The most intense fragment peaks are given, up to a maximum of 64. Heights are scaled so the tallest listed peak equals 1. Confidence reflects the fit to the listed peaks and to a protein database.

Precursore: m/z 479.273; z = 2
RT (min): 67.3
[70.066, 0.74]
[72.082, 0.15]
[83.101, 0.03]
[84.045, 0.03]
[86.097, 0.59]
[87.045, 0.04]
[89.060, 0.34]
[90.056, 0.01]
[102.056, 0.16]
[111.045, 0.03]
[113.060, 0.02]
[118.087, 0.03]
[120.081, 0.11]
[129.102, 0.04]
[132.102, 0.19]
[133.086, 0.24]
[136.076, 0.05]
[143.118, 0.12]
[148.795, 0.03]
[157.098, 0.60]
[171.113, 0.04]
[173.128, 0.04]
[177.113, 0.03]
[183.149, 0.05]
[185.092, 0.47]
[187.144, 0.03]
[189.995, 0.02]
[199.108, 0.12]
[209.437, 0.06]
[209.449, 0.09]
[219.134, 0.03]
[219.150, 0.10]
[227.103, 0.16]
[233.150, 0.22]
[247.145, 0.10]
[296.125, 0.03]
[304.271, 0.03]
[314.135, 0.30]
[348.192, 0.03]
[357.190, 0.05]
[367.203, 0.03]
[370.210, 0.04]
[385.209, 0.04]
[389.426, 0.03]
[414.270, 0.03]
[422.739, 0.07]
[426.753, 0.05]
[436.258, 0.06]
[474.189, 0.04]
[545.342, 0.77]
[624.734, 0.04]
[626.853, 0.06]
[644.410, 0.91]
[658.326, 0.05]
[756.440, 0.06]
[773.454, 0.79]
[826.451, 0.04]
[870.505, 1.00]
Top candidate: SPEVGRLSL [very high]
Mods: none | Monoisotopic mass: 956.5291 Da | Explained intensity: 75% | Source protein: Nesprin-1 (SYNE1, Q8NF91) | Position in protein: 5657-5665
Fragment annotation: 70.066 imm P | 72.082 imm V | 84.045 imm E-H2O | 86.097 imm L/I | 102.056 imm E | 132.102 y1 | 157.098 a2 | 185.092 b2 | 199.108 int PE-CO | 219.134 y2 | 227.103 int PE | 296.125 b3-H2O | 314.135 b3 | 370.210 b7^2+ | 426.753 y8-H2O^2+ | 545.342 y5 | 644.410 y6 | 773.454 y7 | 826.451 b8 | 870.505 y8

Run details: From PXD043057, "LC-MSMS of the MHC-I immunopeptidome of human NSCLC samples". In terms of species, the sample is from Homo sapiens. Conditions of this sample: material: lung tumor tissue; clinical group: non-small cell lung carcinoma; extract: MHC class I immunoprecipitation (W6/32), eluted peptides. No protease was used to prepare these peptides. Recorded on orbitrap.